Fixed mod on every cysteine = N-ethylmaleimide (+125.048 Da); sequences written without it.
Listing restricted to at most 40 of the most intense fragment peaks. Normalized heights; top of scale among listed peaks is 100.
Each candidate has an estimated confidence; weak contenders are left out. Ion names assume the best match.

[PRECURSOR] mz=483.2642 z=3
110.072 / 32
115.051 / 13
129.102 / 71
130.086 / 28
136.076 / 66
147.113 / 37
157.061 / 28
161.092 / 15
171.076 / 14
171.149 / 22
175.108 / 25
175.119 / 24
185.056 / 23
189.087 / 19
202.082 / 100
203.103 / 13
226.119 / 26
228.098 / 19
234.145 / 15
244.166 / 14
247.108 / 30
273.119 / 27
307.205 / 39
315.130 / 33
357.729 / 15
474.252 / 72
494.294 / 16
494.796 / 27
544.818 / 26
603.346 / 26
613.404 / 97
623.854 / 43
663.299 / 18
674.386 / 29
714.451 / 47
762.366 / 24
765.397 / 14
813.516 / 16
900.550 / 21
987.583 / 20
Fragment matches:
- y1-18, 129.102
- y1-17, 130.086
- y1, 147.113
- internal ST-28, 161.092
- internal ST-18, 171.076
- b2-17, 185.056
- internal ST, 189.087
- b2, 202.082
- internal PAG, 226.119
- b3, 273.119
- y6^2, 307.205
- y7^2, 357.729
- y10^2, 494.294
- y11^2, 544.818
- y6, 613.404
- y13^2, 623.854
- y7, 714.451
- y8, 813.516
- y9, 900.550
- y10, 987.583
Peptide: SNASTSSVTPAGIKK
Assignment confidence: 99%
PTMs: none
Chemical formula: C60H106N18O23
Intensity explained: 56%
Cleavages seen: 9 of 14
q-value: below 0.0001
Neutral mass: 1446.771 Da
Order not shown by the fragments: S1-N2, P10-K14

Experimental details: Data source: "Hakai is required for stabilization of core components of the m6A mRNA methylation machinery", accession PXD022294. The sample originates from Drosophila melanogaster. The digesting enzyme was trypsin. The spectra come from Q Exactive Plus, and fragmentation was by HCD.